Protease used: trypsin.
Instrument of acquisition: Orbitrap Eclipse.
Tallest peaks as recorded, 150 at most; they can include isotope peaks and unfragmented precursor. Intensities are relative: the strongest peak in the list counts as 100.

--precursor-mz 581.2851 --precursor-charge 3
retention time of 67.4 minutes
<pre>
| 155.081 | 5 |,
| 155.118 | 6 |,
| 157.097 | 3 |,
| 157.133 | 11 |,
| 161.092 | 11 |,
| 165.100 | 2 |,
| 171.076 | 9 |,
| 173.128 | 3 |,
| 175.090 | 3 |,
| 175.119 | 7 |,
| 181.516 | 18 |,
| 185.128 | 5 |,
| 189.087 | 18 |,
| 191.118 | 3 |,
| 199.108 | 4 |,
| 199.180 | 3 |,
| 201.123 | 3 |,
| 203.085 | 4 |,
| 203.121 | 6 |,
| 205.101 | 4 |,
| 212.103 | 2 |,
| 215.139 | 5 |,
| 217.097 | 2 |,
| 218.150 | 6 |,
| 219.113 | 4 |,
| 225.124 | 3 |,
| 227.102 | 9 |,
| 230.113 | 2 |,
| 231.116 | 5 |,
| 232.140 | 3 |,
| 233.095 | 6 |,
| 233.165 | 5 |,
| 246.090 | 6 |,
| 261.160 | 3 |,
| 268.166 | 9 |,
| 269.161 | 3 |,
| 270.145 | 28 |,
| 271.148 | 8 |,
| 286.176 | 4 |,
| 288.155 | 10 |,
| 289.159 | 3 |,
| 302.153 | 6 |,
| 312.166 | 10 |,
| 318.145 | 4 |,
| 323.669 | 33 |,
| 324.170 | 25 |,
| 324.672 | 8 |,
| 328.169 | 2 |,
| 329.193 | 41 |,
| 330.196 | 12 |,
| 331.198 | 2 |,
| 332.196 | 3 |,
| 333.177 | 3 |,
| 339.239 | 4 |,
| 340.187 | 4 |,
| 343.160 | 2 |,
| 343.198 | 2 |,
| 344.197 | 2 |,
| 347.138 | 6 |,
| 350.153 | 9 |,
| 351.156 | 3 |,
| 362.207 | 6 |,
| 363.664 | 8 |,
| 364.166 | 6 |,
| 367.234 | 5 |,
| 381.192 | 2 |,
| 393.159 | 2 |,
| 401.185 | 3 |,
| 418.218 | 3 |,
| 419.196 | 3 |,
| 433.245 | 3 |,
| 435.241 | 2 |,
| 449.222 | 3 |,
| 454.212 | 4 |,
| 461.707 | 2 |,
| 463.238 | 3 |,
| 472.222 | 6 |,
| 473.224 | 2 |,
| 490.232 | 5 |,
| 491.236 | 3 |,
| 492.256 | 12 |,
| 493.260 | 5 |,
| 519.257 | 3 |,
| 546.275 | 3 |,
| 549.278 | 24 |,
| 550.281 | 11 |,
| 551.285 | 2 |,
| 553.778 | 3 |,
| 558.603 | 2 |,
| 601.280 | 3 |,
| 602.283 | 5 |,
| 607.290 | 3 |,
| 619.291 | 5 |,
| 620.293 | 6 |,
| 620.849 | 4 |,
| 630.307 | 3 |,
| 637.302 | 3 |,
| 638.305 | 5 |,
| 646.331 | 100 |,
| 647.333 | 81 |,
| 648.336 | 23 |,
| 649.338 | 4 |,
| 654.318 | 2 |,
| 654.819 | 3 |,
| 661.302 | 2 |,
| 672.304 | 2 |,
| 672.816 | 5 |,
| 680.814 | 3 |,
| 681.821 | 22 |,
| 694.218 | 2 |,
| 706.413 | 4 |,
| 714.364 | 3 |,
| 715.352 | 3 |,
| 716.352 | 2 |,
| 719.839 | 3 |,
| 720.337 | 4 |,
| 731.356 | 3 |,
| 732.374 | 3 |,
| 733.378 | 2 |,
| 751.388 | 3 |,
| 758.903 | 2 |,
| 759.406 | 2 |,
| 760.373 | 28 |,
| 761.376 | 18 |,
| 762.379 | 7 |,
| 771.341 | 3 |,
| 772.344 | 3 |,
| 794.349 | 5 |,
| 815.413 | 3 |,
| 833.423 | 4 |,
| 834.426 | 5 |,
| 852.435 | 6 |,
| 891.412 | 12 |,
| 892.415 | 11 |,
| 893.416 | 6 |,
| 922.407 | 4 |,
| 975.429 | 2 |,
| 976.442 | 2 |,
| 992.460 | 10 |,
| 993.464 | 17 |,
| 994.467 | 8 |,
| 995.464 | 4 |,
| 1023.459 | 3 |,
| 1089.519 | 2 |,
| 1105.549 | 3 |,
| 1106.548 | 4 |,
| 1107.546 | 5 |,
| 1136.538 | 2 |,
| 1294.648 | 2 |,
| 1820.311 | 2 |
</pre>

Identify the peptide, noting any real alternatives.
STVMAFITMNPGYPGR (very strong, 99%)

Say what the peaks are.
y1: 175.119
y2: 232.140
y3: 329.193
y3++: 165.100
y4: 492.256
y5: 549.278
y6: 646.331
y6++: 323.669
y7: 760.373
y8: 891.412
y9: 992.460
y10: 1105.549
b2: 189.087
b3: 288.155
b4: 419.196
b5: 490.232
b6: 637.302
y3-NH3: 312.166
y9-NH3: 975.429
b2-H2O: 171.076
b3-H2O: 270.145
b4-H2O: 401.185
b5-H2O: 472.222
b6-H2O: 619.291
b7-H2O: 732.374
b8-H2O: 833.423
a2: 161.092
internal PG: 155.081
internal TV-CO: 173.128
internal MA-CO: 175.090
internal AF-CO: 191.118
internal TV: 201.123
internal MA: 203.085
internal VM-CO: 203.121
internal TM-CO: 205.101
internal NP: 212.103
internal IT: 215.139
internal AF: 219.113
internal VM: 231.116
internal TM: 233.095
internal FI-CO: 233.165
internal MN: 246.090
internal FI: 261.160
internal VMA: 302.153
internal PGY: 318.145
internal AFI: 332.196
internal FIT-H2O: 344.197
internal TMN: 347.138
internal MAF: 350.153
internal FIT: 362.207
internal AFIT: 433.245
internal VMAF: 449.222
internal MAFI: 463.238
b3-H2O iso1: 271.148
b3 iso1: 289.159
y6++ iso1: 324.170
y6++ iso2: 324.672
y3 iso1: 330.196
y3 iso2: 331.198
internal MAF iso1: 351.156
b5-H2O iso1: 473.224
b5 iso1: 491.236
y4 iso1: 493.260
y5 iso1: 550.281
y5 iso2: 551.285
y6 iso1: 647.333
y6 iso2: 648.336
y6 iso3: 649.338
b7-H2O iso1: 733.378
y7 iso1: 761.376
y7 iso2: 762.379
y8 iso1: 892.415
y8 iso2: 893.416

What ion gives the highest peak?
m/z 646.331 is identified as y6, representing the last 6 residues (PGYPGR), charge 1+.